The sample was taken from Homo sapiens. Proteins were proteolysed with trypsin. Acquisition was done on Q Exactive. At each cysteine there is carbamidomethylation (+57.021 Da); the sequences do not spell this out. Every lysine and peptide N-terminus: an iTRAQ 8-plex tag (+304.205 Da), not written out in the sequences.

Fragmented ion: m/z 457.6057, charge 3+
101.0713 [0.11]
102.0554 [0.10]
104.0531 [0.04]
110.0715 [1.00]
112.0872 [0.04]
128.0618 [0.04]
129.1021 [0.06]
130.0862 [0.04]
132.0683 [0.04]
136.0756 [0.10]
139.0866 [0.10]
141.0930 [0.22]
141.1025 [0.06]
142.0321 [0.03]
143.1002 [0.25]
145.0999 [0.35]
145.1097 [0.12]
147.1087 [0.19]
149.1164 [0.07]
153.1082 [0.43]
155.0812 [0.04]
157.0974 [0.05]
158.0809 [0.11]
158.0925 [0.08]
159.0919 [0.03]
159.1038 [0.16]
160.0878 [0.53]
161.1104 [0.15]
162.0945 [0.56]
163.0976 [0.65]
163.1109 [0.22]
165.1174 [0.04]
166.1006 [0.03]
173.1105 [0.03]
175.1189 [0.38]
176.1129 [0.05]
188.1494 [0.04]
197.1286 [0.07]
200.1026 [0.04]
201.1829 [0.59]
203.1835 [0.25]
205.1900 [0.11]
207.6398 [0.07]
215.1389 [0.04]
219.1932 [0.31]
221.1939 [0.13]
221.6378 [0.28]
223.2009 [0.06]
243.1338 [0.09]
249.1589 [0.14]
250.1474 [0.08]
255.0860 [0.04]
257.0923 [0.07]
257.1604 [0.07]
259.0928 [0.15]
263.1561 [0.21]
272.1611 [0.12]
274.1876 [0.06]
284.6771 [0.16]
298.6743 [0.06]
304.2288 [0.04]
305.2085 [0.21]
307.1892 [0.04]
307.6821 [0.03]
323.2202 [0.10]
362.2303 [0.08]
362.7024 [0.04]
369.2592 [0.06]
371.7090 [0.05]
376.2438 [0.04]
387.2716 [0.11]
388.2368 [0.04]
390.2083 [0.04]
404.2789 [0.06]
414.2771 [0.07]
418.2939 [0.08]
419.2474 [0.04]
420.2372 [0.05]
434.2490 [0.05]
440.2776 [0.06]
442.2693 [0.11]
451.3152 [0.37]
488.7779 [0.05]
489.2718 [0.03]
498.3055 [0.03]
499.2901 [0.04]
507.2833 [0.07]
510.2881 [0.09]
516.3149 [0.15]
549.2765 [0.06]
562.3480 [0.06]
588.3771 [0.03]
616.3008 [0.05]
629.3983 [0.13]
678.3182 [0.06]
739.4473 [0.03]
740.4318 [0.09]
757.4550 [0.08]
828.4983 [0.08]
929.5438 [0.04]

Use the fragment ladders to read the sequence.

The 3+ precursor at m/z 457.6057 corresponds to a neutral mass of 1369.795 Da.

y series, C-terminal end first, starting from the mass of water plus a proton (19.018):
y1 175.1189: +156.1011 = R
y2 274.1876: +99.0687 = V
y3 387.2716: +113.0840 = L/I
y4 516.3149: +129.0433 = E
y5 629.3983: +113.0834 = L/I
y6 757.4550: +128.0567 = Q
y7 828.4983: +71.0433 = A
y8 929.5438: +101.0455 = T
Last y ion to whole peptide (MH+): 441.26 = H with the terminal +304.21

The peptide HTAQIEIVR is the match, with a theoretical mass of 1369.798 Da. The steps do not tell L from I, so the letters chosen there are not shown by the ladders.

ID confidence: near certain, 99%
Labelled peaks:
101.0713,immonium Q
102.0554,immonium E
110.0715,immonium H
112.0872,immonium R-NH3
158.0925,y_1-NH3
175.1189,y_1
221.6378,b_1++
250.1474,y_4-NH3++
257.1604,y_2-NH3
263.1561,b_2-H2O++
272.1611,b_2++
274.1876,y_2
298.6743,b_3-H2O++
307.6821,b_3++
362.7024,b_4-H2O++
369.2592,y_3-H2O
371.7090,b_4++
387.2716,y_3
414.2771,a_1
419.2474,b_5-H2O++
442.2693,b_1
498.3055,y_4-H2O
499.2901,y_4-NH3
516.3149,y_4
629.3983,y_5
739.4473,y_6-H2O
740.4318,y_6-NH3
757.4550,y_6
828.4983,y_7
929.5438,y_8